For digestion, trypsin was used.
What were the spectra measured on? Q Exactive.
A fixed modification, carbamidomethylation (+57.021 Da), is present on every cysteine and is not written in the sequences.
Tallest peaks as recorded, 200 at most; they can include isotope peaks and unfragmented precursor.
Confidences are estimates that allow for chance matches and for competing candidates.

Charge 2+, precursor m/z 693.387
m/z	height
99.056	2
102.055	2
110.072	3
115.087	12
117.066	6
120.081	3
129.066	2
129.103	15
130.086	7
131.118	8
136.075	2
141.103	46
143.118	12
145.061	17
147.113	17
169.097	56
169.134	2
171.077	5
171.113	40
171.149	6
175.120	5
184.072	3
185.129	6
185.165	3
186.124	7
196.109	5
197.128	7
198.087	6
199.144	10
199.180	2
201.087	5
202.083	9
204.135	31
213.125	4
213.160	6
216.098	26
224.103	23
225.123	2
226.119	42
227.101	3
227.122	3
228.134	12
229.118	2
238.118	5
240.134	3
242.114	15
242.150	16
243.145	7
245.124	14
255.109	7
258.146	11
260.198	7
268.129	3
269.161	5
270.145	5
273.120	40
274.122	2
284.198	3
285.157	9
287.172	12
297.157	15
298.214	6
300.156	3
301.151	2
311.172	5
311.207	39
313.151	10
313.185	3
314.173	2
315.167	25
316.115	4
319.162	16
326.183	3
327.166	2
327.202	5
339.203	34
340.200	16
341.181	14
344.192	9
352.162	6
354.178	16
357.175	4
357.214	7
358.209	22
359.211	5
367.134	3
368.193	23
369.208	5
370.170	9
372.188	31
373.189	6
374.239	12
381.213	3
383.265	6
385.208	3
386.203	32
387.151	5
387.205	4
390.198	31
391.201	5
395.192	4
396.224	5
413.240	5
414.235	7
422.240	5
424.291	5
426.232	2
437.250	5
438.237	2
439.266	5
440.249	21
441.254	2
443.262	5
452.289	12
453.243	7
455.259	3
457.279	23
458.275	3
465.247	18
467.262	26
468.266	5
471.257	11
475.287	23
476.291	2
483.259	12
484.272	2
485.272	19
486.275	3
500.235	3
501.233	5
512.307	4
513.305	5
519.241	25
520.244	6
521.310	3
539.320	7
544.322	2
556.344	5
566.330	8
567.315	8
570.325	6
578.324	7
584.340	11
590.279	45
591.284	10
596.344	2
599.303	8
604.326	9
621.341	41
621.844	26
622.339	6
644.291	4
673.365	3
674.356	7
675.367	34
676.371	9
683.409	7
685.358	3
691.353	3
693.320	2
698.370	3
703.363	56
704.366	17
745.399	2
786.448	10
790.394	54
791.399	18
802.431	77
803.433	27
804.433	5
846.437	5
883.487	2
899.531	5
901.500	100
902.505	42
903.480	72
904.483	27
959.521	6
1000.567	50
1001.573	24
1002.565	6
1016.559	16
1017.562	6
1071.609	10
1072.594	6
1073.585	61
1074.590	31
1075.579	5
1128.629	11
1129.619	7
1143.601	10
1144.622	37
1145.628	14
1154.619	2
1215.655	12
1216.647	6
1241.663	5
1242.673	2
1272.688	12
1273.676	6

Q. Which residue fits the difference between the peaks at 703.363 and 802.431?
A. Observed difference: 99.068. Matching residue: valine (V). Residue mass: 99.068.

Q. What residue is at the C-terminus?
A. It is lysine (K).

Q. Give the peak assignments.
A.
y1	147.113
y2	204.135
y3	319.162
y4	390.198
y5	519.241
y6	590.279
y7	703.363
y8	802.431
y9	901.500
y10	1000.567
y11	1071.609
y12	1128.629
y13	1215.655
y14	1272.688
b2	171.113
b3	258.146
b4	315.167
b5	386.203
b6	485.272
b7	584.340
b8	683.409
y1-H2O	129.103
y1-NH3	130.086
y2-H2O	186.124
y3-H2O	301.151
y4-H2O	372.188
y5-H2O	501.233
y7-H2O	685.358
y9-H2O	883.487
b3-H2O	240.134
b4-H2O	297.157
b5-H2O	368.193
b6-H2O	467.262
b7-H2O	566.330
a2	143.118
a4	287.172
a5	358.209
a6	457.279
a7	556.344
internal-GSG-H2O	184.072
internal-SGA-H2O	198.087
internal-GSG	202.083
internal-SGA	216.098
internal-GAV	228.134
internal-GSGA	273.120
internal-VLA	284.198
internal-VVV	298.214
internal-LAE	314.173
internal-EAD	316.115
internal-GAVV	327.202
internal-VVLA	383.265
internal-LAEA	385.208
internal-AEAD	387.151
internal-VLAE	413.240
imm E	102.055
internal-GSGA 13C	274.122
a5 13C	359.211
y4-H2O 13C	373.189
b5 13C	387.205
y4 13C	391.201
b6-H2O 13C	468.266
b6 13C	486.275
y5 13C	520.244
y6 13C	591.284
y7 13C	704.366
y8 13C	803.433
y8 13C2	804.433
y9 13C	902.505
y10 13C	1001.573

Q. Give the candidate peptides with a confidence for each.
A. LGSGAVVVLAEADGK
Conf.: almost certain
Next best: none found
Apparently also in the isolation window: GSPAGLLDAETNLK, 2+, precursor 693.37. Ions: b2 145.061, b3 242.114, y2 260.198, b4 313.151, b5 370.170, y3 374.239, y4 475.287, b6 483.259, b7 596.344, y5 604.326, y6 675.367, y7 790.394, y8 903.480, y9 1016.559, y10 1073.585, y11 1144.622